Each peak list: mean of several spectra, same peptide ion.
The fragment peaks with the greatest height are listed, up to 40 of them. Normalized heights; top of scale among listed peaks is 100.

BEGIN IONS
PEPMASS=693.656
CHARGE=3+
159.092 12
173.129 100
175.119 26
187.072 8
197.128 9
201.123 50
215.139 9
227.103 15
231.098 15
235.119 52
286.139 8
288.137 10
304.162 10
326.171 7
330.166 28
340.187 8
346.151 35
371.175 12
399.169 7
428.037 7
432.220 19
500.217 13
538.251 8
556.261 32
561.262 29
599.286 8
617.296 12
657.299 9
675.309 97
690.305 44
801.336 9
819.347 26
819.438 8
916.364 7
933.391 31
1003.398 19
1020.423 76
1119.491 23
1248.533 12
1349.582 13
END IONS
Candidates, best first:
- SLEMGVLTEVSNEEEQER | confident, 99%
Modified residues: none | Bond coverage: 14 of 17
Peak annotations: a2 at 173.129, y1 at 175.119, internal-LT-H2O at 197.128, b2 at 201.123, internal-LT at 215.139, internal-TE at 231.098, internal-MGV at 288.137, y2 at 304.162, b3 at 330.166, y3 at 432.220, b5-H2O at 500.217, y4 at 561.262, b6-H2O at 599.286, b6 at 617.296, y5 at 690.305, y6-H2O at 801.336, y6 at 819.347, y7-NH3 at 916.364, y7 at 933.391, y8-NH3 at 1003.398, y8 at 1020.423, y9 at 1119.491, y10 at 1248.533, y11 at 1349.582

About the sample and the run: Source species: Escherichia coli. The method of fragmentation was HCD.